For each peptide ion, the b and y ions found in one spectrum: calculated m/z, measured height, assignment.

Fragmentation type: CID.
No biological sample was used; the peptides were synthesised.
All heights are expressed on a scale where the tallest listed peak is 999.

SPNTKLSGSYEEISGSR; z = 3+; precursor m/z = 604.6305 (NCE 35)
185.092 20 b2
260.148 20 y5 2+
262.151 40 y2
319.172 430 y3
364.701 10 b7 2+
389.190 30 y7 2+
400.183 40 b4
406.204 999 y4
436.727 10 b9 2+
470.722 80 y8 2+
514.238 10 y9 2+
518.259 80 b10 2+
519.289 539 y5
528.278 60 b5
542.749 20 y10 2+
582.780 380 b11 2+
586.265 30 y11 2+
641.362 50 b6
642.807 30 y12 2+
647.302 609 b12 2+
648.331 599 y6
703.844 360 b13 2+
706.854 50 y13 2+
728.394 60 b7
747.360 320 b14 2+
757.378 70 y14 2+
775.870 30 b15 2+
777.374 270 y7
785.415 40 b8
814.400 220 y15 2+
819.386 20 b16 2+
872.447 90 b9
940.437 40 y8
1035.510 70 b10
1084.491 10 y10
1164.553 30 b11
1293.596 50 b12

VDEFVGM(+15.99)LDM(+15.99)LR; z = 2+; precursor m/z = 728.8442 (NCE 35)
288.203 30 y2
344.145 60 b3
435.238 60 y3
483.741 40 y8 2+
491.214 240 b4
550.265 190 y4
557.275 70 y9 2+
590.282 240 b5
621.797 120 y10 2+
647.304 50 b6
663.349 160 y5
679.310 30 y11 2+
794.339 60 b7
810.385 100 y6
867.406 999 y7
907.423 80 b8
966.475 260 y8
1022.450 60 b9
1113.543 90 y9
1169.485 40 b10
1282.569 60 b11

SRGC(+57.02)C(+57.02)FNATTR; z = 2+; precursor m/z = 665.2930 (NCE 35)
244.140 125 b2
276.167 97 y2
281.651 42 y5 2+
301.162 69 b3
377.214 139 y3
384.649 28 b6 2+
435.200 14 y7 2+
441.671 55 b7 2+
448.251 208 y4
461.193 139 b4
477.189 69 b8 2+
515.216 69 y8 2+
527.713 111 b9 2+
543.726 236 y9 2+
562.294 278 y5
578.237 55 b10 2+
621.223 291 b5
709.363 291 y6
768.292 166 b6
869.393 389 y7
882.335 278 b7
953.372 430 b8
1029.424 125 y8
1054.419 278 b9
1086.446 999 y9
1155.467 278 b10

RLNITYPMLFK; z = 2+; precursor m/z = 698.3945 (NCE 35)
270.192 10 b2
294.181 340 y2
381.219 20 b6 2+
384.235 20 b3
407.265 170 y3
429.745 120 b7 2+
495.265 40 b8 2+
497.319 60 b4
506.780 10 y8 2+
538.306 70 y4
551.807 100 b9 2+
563.802 30 y9 2+
598.367 120 b5
620.344 340 y10 2+
625.342 60 b10 2+
635.359 500 y5
761.430 769 b6
798.422 70 y6
858.483 20 b7
899.470 60 y7
989.524 669 b8
1012.554 20 y8
1102.608 999 b9
1126.597 10 y9
1239.681 30 y10
1249.676 420 b10

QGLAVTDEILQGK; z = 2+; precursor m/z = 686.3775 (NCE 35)
204.134 40 y2
299.171 120 b3
332.193 90 y3
370.208 50 b4
445.277 150 y4
452.243 150 y8 2+
469.277 70 b5
537.295 20 y10 2+
558.361 70 y5
570.325 20 b6
593.838 30 y11 2+
802.430 200 y7
814.394 20 b8
903.478 999 y8
927.478 40 b9
1002.547 290 y9
1040.562 40 b10
1073.584 260 y10
1168.621 60 b11
1186.668 30 y11
1243.689 10 y12

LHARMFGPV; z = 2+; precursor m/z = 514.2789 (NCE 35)
215.139 140 y2
251.150 370 b2
272.160 100 y3
322.187 70 b3
353.689 10 y6 2+
378.702 50 b6 2+
407.213 80 b7 2+
419.229 50 y4
455.739 999 b8 2+
457.737 799 y8 2+
478.288 120 b4
550.269 10 y5
609.329 80 b5
706.370 200 y6
756.397 240 b6
777.408 879 y7
813.419 220 b7
910.472 40 b8
914.466 10 y8

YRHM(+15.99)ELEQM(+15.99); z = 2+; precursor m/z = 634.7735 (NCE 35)
294.112 170 y2
302.637 10 b4 2+
320.172 260 b2
367.158 20 b5 2+
423.154 40 y3
423.700 70 b6 2+
457.231 130 b3
488.221 180 b7 2+
536.238 130 y4
552.251 999 b8 2+
553.242 400 y8 2+
604.266 220 b4
665.281 60 y5
733.309 230 b5
812.316 80 y6
846.393 450 b6
949.375 250 y7
975.435 599 b7
1103.494 260 b8

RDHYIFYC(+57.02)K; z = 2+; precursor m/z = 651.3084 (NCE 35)
272.135 295 b2
286.632 13 b4 2+
307.143 500 y2
343.174 64 b5 2+
409.194 115 b3
416.709 256 b6 2+
447.215 13 y6 2+
470.207 397 y3
498.240 166 b7 2+
515.744 51 y7 2+
572.258 269 b4
573.258 141 y8 2+
578.256 282 b8 2+
617.275 768 y4
685.342 819 b5
730.359 192 y5
832.410 819 b6
893.423 128 y6
995.473 999 b7
1030.481 410 y7
1145.508 38 y8
1155.504 269 b8

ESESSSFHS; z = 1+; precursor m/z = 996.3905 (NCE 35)
390.177 50 y3
433.157 20 b4
477.209 90 y4
564.241 50 y5
651.273 130 y6
754.289 50 b7
780.316 110 y7
867.348 80 y8
891.348 999 b8